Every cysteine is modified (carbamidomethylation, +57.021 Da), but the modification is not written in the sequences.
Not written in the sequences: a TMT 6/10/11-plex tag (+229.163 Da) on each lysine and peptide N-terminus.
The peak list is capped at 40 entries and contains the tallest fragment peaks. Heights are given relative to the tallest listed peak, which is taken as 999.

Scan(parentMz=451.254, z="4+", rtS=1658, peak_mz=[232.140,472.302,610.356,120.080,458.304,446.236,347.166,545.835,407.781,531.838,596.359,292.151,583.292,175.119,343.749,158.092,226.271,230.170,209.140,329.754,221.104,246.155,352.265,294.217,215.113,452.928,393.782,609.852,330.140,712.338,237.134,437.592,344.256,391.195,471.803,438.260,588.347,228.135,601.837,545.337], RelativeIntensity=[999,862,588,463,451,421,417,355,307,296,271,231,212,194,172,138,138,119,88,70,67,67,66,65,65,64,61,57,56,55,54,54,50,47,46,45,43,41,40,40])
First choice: KVQEFEHVN(deam)GR
Estimated confidence: near certain, 99%
Molecular formula: C74[13C]8H130N20[15N]2O23
Calculated monoisotopic mass: 1800.9888 Da
Intensity explained: 76%
Bond coverage: 10 of 10
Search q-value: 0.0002
From protein: Chromodomain-helicase-DNA-binding protein 4 (CHD4, Q14839)
Organism: Homo sapiens
Observed mass: 1800.987 Da
Order not fixed by the main ion series: none
Fragment ions: Imm-F at 120.080 | y1-NH3 at 158.092 | y1 at 175.119 | int(HV-CO) at 209.140 | y2-NH3 at 215.113 | int(VQ) at 228.135 | tag ion at 230.170 | y2 at 232.140 | int(HV) at 237.134 | y5++ at 292.151 | b1++ at 294.217 | y3-NH3 at 330.140 | b2++ at 343.749 | y3 at 347.166 | b3++ at 407.781 | y4 at 446.236 | b7+++ at 452.928 | b4++ at 472.302 | b5++ at 545.835 | y5 at 583.292 | b6++ at 610.356 | y6 at 712.338

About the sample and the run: Species: Homo sapiens. Sample details: strain: SaOS-2; material: osteosarcoma cells; tmt mix: MST4 overexpression and empty vector control, three replicates each. The peptides come from proteins digested with trypsin. Instrument: Orbitrap Fusion (fragmentation by HCD).